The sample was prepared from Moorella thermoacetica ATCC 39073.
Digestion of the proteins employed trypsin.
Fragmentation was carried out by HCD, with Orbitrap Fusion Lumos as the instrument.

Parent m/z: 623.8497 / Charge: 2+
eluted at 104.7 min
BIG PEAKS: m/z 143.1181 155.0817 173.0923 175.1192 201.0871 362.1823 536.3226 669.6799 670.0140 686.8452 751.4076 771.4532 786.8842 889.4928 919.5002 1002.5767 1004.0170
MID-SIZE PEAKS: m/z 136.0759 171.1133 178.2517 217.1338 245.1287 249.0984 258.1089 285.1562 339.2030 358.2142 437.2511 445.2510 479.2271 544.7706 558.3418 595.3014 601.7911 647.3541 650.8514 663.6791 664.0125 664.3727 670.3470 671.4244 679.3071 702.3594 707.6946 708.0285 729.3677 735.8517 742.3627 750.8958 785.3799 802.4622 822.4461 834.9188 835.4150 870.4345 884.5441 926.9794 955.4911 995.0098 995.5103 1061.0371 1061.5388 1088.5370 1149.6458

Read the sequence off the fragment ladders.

Neutral mass 1245.685 Da (precursor m/z 623.8497, 2+).

Reading from the C-terminal end, the y series starts at water plus a proton (19.018):
y1 175.1192: +156.1014 = R
y? 558.3418: +383.2226 = a gap (residues unknown)
y? 671.4244: +113.0826 = L/I
y? 889.4928: +218.0684 = possibly A + M(+15.99), or M + S
y? 1002.5767: +113.0839 = L/I
y? 1149.6458: +147.0691 = F
Interval from the last y ion to the full peptide (MH+): 97.05 = P

b series read N-terminus first; origin at a proton (1.007):
b2 245.1287: +244.1214 = possibly F + P, or L/I + M
b3 358.2142: +113.0855 = L/I
b4 445.2510: +87.0368 = S
b? 802.4622: +357.2112 = a gap (residues unknown)

b 445.2510 plus y 671.4244 differs from the neutral mass plus two protons by 131.02 = M
b 802.4622 plus y 558.3418 differs from the neutral mass plus two protons by 113.10 = L/I
b 802.4622 plus y 175.1192 differs from the neutral mass plus two protons by 270.12 = a gap (residues unknown)

Together the steps give PFLSMLL(270.12 Da)R, with each open stretch written as its mass. L is written for L/I.

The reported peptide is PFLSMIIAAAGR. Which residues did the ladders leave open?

270.12: AAAG, 270.133 by calculation
Whole peptide: calculated 1245.690 Da, measured 1245.685.

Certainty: 90%
Fragment ions:
| m/z | ion |
|---|---|
| 175.1192 | y1 |
| 217.1338 | a2 |
| 245.1287 | b2 |
| 358.2142 | b3 |
| 445.2510 | b4 |
| 558.3418 | y6 |
| 671.4244 | y7 |
| 802.4622 | b7 |
| 889.4928 | y9 |
| 1002.5767 | y10 |
| 1149.6458 | y11 |